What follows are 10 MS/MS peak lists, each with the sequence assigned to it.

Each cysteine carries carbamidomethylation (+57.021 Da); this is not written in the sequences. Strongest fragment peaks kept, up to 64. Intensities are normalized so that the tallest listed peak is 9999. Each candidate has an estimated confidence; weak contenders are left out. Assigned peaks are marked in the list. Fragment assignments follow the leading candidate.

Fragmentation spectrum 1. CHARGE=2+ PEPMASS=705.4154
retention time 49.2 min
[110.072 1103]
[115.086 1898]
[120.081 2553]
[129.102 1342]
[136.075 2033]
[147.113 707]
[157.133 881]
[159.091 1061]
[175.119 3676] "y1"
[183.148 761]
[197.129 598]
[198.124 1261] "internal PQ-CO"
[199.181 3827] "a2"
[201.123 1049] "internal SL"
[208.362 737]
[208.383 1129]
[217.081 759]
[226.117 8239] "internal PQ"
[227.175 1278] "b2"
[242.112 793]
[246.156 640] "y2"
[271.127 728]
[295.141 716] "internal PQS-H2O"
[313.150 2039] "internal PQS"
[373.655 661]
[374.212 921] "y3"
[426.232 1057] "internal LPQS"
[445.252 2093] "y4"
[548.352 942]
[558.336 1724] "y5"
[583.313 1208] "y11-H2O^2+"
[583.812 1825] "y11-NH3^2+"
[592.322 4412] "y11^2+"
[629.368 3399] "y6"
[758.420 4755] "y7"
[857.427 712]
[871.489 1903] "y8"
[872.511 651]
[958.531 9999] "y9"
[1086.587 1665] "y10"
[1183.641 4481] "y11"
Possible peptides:
* ILPQSLEALAQAR: high, 90%
Formula: C62H108N18O19 | Mass error: +8.8 ppm | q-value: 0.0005

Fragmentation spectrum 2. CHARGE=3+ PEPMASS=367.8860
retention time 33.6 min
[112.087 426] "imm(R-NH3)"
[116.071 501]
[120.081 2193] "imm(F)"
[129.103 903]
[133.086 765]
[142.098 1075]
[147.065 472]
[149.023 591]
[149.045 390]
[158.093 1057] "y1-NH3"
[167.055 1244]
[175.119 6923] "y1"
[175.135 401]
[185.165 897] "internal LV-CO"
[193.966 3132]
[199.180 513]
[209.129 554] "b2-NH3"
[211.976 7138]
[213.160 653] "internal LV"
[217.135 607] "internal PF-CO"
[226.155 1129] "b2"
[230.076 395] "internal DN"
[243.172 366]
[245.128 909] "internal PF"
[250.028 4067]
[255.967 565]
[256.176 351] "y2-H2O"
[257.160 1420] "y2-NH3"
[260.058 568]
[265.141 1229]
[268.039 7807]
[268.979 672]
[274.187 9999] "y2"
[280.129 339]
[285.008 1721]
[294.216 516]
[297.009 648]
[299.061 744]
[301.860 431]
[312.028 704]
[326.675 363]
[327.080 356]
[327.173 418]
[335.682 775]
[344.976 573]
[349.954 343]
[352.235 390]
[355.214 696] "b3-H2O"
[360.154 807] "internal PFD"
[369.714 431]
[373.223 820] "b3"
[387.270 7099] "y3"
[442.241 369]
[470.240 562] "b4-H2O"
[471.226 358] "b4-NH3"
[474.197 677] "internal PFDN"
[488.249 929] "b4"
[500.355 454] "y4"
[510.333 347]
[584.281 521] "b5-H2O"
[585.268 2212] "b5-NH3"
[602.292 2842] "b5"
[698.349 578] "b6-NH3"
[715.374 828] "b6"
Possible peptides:
* KPFDNLLVR: very high, 99%
Formula: C51H84N14O13 | Mass error: +1.8 ppm | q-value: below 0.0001

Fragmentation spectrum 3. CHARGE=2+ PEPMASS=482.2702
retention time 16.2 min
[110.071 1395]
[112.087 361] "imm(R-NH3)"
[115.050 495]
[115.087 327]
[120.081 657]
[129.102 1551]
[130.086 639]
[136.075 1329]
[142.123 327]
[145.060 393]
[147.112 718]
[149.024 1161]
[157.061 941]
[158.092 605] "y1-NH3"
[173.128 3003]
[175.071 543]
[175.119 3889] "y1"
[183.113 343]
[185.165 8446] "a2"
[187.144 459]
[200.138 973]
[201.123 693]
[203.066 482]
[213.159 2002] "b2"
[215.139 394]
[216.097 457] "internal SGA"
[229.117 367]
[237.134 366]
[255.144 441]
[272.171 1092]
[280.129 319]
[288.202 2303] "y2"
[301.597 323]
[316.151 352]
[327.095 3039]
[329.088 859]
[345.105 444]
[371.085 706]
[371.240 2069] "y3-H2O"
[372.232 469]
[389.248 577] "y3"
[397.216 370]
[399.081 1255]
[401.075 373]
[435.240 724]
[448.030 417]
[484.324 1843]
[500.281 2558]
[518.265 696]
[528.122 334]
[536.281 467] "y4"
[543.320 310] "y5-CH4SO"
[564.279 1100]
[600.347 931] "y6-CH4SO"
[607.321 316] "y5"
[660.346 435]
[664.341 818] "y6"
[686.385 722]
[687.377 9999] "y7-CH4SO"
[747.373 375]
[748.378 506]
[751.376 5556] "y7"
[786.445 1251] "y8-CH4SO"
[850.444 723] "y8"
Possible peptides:
* IVSGAM(+15.99)TLR: very high, 99%
Formula: C40H74N12O13S | Mass error: +4.1 ppm | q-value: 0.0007

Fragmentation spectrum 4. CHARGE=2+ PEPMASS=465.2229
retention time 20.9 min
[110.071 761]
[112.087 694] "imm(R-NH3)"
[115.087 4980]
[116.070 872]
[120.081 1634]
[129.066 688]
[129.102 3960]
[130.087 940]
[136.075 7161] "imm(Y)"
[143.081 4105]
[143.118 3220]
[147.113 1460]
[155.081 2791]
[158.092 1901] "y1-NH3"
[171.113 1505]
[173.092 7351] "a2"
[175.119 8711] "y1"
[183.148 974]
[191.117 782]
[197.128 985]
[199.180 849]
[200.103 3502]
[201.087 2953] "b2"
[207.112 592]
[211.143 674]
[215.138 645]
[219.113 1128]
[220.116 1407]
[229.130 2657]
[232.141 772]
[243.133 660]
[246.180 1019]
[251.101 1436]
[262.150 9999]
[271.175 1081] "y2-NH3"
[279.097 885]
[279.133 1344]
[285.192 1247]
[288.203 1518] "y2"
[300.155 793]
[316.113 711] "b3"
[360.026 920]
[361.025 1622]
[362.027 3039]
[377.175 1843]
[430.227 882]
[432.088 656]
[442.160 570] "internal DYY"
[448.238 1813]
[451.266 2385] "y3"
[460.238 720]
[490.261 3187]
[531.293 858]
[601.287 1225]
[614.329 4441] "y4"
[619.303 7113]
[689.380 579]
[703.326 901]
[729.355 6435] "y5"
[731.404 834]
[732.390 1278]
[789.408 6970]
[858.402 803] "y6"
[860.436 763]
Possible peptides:
* AEDYYLR: very high, 99%
Formula: C42H60N10O14 | Mass error: +2.4 ppm | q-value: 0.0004

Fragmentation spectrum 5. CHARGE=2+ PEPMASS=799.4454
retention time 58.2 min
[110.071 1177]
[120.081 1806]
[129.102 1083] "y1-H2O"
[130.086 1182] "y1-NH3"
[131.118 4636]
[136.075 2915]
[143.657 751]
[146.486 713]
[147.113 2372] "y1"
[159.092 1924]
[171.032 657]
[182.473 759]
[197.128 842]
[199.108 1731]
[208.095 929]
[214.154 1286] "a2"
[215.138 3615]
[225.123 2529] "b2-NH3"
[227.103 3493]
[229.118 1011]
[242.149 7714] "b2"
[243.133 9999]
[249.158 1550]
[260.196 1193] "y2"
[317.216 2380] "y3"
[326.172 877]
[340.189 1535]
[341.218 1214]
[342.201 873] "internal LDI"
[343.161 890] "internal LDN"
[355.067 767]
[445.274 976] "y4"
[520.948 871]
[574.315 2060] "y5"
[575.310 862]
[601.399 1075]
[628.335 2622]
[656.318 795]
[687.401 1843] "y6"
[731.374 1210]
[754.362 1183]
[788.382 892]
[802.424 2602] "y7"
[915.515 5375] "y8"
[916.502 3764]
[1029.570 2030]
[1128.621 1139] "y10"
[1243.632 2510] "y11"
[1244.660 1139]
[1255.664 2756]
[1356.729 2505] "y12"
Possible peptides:
* LQLDNVLDIEQGIK: very high, 99%
Formula: C70H120N18O24 | Mass error: +2.5 ppm | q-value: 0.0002

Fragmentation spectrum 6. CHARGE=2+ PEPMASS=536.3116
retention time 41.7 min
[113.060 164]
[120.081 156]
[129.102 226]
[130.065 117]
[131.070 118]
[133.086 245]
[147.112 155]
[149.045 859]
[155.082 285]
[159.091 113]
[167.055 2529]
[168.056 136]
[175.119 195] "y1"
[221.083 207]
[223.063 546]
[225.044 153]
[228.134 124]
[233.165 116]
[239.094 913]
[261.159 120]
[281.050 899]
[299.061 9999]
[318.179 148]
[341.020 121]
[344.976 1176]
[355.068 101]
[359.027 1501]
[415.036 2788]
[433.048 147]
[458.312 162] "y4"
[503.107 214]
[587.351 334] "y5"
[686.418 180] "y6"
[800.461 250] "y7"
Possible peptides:
* GTLNVELLGR: high, 90%
Formula: C46H82N14O15 | Mass error: +0.2 ppm | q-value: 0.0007

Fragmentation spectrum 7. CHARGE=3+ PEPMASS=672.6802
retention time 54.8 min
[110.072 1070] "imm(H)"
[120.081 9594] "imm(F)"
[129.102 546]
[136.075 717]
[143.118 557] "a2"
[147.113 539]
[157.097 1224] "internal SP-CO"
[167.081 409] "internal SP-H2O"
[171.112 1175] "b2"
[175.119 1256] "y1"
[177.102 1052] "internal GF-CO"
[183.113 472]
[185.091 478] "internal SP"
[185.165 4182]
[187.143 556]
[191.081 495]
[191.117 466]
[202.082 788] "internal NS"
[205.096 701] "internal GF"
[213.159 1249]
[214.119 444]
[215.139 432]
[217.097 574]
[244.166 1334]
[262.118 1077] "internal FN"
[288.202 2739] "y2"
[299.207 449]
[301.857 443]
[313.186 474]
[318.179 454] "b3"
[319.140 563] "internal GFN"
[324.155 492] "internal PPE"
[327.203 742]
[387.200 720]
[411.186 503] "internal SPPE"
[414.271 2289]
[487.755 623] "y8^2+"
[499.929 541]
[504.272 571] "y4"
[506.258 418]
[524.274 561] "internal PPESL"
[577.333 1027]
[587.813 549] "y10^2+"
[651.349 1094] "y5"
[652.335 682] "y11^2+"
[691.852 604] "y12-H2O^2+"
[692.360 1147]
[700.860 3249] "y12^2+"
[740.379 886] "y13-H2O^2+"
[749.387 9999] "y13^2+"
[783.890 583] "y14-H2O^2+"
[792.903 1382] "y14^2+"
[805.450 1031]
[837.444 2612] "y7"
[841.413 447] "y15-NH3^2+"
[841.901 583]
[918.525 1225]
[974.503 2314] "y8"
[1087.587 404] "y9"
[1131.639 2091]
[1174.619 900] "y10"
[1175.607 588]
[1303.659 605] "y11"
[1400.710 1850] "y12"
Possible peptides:
* LGFNSPPESLHSVFSELR: very high, 99%
Formula: C91H138N24O28 | Mass error: +3.7 ppm | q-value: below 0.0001

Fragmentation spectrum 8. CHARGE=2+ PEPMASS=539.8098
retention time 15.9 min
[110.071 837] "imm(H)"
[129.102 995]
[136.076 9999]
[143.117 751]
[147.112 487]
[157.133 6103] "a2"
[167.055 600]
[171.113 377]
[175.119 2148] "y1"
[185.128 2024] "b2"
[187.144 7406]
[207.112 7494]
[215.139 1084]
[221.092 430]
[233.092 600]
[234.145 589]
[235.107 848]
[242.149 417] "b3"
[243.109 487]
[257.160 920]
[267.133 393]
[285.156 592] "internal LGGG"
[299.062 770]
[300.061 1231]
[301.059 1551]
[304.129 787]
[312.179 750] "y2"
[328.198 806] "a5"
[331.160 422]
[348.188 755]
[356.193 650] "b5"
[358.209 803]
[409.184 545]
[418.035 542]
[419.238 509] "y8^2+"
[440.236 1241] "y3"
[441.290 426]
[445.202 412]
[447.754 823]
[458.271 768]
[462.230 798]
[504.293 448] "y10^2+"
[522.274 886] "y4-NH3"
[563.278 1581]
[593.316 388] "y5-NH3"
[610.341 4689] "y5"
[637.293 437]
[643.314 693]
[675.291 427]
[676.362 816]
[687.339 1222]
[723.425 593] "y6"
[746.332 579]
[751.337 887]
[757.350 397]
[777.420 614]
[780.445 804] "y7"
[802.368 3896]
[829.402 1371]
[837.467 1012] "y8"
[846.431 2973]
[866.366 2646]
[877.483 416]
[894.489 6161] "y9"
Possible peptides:
* ALGGGIAVQHR: very high, 99%
Formula: C46H79N17O13 | Mass error: +0.7 ppm | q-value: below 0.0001

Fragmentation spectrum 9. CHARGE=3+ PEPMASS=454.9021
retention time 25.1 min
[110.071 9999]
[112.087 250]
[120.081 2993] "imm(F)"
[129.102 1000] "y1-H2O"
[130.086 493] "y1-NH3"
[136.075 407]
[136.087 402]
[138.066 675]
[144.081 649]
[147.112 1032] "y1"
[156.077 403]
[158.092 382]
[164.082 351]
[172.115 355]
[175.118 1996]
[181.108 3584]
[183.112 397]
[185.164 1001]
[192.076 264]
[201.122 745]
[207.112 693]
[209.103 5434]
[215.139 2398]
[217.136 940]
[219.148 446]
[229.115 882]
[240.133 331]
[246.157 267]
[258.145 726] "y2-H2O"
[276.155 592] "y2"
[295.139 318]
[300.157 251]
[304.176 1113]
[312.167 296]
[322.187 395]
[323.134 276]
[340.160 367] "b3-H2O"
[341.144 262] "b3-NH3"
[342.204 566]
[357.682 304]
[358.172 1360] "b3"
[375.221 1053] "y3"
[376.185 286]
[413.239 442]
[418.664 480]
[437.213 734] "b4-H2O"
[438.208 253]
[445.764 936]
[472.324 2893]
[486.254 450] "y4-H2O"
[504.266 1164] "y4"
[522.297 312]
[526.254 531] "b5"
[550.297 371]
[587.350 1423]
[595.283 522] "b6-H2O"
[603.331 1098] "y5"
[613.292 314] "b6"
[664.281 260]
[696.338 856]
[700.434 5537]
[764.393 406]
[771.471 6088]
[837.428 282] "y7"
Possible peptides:
* KNDPASFVEVEK: very high, 99%
Formula: C60H95N15O21 | Mass error: +1.3 ppm | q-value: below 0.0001

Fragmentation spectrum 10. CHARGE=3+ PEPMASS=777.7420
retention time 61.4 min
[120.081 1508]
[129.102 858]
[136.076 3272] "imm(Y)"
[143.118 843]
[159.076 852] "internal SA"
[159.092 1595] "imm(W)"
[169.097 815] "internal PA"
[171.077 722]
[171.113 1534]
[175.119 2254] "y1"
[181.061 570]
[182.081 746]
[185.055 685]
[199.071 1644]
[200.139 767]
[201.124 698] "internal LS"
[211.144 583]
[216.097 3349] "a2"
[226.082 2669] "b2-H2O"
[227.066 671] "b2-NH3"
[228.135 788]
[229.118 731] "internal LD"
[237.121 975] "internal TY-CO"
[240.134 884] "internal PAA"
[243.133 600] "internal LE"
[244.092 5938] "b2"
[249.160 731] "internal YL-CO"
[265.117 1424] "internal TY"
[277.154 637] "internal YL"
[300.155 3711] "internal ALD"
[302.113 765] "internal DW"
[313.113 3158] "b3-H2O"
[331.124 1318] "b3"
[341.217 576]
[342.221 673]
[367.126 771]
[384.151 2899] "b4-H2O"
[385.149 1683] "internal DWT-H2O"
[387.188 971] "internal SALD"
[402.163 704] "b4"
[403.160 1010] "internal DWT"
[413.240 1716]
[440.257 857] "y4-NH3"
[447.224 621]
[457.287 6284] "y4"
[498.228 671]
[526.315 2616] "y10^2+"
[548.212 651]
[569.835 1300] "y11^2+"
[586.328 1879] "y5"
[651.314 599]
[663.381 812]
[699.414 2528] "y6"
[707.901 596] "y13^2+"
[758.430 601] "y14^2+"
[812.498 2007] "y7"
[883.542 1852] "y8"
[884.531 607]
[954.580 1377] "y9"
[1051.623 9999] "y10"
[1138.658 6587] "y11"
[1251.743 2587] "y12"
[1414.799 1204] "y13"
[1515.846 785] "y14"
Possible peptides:
* NESALDWTYLSPAALLEPGKR: very high, 99%
Formula: C105H163N27O33 | Mass error: +5.8 ppm | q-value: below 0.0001

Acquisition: For digestion, trypsin was used. How were the spectra acquired? On Q Exactive, using HCD.